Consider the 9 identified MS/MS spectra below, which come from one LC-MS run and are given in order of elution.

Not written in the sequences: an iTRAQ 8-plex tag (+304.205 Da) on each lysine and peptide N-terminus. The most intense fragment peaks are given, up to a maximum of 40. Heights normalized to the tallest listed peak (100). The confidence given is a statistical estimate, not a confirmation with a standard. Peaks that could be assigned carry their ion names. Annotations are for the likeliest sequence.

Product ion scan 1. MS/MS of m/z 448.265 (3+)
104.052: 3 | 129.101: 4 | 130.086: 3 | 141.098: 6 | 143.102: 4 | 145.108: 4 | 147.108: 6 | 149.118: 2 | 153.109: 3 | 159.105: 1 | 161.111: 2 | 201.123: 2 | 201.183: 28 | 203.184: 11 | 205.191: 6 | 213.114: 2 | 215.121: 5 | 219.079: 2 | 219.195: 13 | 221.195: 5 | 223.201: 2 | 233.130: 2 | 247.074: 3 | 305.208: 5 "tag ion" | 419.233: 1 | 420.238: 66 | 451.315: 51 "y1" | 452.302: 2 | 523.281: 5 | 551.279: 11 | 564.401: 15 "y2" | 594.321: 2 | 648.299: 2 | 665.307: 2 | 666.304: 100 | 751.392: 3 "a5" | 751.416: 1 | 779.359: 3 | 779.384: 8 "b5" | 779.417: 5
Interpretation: TSDGNIK
How sure: probable
Molecular formula: C43[13C]14H99N15[15N]2O19

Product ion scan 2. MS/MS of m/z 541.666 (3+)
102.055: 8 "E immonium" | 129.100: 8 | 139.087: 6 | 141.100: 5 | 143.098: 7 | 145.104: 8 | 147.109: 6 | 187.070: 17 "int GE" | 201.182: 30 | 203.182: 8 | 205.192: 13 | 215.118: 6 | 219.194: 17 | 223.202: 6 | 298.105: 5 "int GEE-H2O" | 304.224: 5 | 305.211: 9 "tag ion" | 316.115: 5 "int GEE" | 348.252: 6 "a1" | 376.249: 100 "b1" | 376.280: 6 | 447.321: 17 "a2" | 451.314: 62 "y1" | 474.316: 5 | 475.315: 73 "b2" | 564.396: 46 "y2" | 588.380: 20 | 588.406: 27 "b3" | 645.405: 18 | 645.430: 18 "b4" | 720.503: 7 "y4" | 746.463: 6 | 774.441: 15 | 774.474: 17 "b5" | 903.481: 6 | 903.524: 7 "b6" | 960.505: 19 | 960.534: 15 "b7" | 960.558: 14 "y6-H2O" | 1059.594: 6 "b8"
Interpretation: AVLGEEGVLK
How sure: confident
Molecular formula: C59[13C]14H127N17[15N]2O21

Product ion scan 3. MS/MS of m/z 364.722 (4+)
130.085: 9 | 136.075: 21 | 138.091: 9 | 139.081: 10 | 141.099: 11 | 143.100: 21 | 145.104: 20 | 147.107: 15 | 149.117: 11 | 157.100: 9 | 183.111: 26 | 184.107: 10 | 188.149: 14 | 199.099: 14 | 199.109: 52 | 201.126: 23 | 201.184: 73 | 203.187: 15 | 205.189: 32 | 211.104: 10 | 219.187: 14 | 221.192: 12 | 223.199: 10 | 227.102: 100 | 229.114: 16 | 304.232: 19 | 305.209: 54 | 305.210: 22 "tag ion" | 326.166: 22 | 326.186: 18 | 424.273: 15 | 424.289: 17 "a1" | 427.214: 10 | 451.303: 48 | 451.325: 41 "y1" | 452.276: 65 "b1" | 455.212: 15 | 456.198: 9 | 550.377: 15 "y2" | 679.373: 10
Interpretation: FPEVEVK
How sure: probable
Molecular formula: C54[13C]14H110N14[15N]2O18

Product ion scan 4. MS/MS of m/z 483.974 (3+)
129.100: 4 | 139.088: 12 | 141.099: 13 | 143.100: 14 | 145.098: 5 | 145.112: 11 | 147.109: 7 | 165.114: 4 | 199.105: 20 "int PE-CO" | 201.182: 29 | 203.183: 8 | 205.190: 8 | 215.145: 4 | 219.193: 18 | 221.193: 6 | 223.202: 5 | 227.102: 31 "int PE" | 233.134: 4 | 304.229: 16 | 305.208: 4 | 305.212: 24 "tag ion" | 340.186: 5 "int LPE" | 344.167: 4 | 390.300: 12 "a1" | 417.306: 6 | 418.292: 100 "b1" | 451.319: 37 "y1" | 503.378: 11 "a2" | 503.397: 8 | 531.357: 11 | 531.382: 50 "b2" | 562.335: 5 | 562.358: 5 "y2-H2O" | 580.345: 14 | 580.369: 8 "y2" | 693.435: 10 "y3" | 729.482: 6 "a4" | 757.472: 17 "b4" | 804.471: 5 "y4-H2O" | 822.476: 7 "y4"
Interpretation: LLPEIEK
How sure: confident
Molecular formula: C53[13C]14H116N14[15N]2O18

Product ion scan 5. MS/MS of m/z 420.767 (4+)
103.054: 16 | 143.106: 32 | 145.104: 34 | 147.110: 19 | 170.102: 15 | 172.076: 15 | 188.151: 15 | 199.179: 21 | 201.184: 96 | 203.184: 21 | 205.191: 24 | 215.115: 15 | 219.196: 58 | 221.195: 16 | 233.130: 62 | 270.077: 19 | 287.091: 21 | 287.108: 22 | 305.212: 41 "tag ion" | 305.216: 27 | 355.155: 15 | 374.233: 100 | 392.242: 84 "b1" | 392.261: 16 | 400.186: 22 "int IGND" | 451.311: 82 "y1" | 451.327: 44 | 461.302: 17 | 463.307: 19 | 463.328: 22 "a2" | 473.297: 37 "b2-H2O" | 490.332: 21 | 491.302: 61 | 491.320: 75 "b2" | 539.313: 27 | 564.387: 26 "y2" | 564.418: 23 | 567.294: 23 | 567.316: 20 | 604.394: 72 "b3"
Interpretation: SVLIGNDIIK
How sure: confident
Molecular formula: C62[13C]14H134N18[15N]2O21

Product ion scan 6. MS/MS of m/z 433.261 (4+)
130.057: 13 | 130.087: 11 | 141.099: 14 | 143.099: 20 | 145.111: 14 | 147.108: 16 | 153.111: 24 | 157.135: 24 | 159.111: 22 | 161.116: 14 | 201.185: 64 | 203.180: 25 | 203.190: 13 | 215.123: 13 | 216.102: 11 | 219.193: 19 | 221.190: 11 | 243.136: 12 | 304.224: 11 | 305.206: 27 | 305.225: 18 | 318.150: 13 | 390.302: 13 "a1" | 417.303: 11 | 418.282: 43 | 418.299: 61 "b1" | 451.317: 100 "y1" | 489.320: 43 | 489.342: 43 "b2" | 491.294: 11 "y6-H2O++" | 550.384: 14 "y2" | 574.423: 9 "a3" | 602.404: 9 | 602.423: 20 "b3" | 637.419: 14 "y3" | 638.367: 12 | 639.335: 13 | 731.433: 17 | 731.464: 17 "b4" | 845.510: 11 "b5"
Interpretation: IALENTFSVK
How sure: confident
Molecular formula: C65[13C]14H132N18[15N]2O22

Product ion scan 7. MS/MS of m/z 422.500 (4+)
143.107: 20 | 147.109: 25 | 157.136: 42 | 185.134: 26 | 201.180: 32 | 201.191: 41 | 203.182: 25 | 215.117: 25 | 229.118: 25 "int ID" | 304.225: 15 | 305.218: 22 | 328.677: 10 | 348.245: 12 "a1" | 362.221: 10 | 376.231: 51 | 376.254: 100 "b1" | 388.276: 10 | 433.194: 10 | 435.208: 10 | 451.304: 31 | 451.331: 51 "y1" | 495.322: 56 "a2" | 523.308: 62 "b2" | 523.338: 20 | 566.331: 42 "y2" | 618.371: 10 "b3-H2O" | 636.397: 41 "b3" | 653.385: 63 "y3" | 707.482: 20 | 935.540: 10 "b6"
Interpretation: AFIAIDVSDK
How sure: confident
Molecular formula: C63[13C]14H127N17[15N]2O22

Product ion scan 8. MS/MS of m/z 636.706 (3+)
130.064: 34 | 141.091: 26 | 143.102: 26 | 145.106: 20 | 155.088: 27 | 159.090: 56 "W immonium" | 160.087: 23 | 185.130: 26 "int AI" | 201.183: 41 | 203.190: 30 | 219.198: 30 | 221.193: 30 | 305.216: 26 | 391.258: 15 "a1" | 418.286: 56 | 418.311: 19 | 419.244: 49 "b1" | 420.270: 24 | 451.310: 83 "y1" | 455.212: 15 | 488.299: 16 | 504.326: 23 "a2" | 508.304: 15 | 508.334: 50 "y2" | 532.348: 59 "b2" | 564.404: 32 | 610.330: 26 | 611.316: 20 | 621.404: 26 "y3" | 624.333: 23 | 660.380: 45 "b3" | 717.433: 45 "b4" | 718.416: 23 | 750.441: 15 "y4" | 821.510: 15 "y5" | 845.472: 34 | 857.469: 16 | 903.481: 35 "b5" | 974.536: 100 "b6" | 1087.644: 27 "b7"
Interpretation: NLQGWAIAELGK
How sure: confident
Molecular formula: C73[13C]14H142N22[15N]2O23

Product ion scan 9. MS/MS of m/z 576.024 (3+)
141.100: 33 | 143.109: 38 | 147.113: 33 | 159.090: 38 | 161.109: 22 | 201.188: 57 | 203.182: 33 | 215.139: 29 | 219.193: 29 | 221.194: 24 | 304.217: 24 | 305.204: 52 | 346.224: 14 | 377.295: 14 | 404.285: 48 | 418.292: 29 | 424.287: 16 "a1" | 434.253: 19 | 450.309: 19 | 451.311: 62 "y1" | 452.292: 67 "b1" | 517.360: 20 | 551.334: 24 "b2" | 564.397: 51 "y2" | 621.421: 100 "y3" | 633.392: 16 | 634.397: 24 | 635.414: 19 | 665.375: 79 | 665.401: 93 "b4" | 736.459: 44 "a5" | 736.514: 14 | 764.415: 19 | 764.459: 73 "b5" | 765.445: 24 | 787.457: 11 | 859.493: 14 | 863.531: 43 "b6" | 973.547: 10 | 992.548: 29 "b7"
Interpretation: FVGGVVELGLK
How sure: confident
Molecular formula: C67[13C]14H136N18[15N]2O20

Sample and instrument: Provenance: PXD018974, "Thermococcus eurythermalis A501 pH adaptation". The sample was sourced from Thermococcus eurythermalis. The proteome of the piezophilic hyperthermophilic archaeon Thermococcus eurythermalis A501 was profiled to study cross-stress adaptation. This dataset covers pH adaptation: cells grown at low pH (pH 4) or high pH (pH 9), compared with optimal conditions (85°C, pH 7, 2.3% NaCl), with four replicate cultures per condition quantified by 8-plex iTRAQ. Recorded for this sample: strain: A501; material: cells; medium: Thermococcales rich medium; time: mid-exponential phase; mixed conditions: pH 4, pH 7 (control), pH 9; genome: CP008887-CP008888. Enzyme used for proteolysis: trypsin. Data were collected on TripleTOF 5600.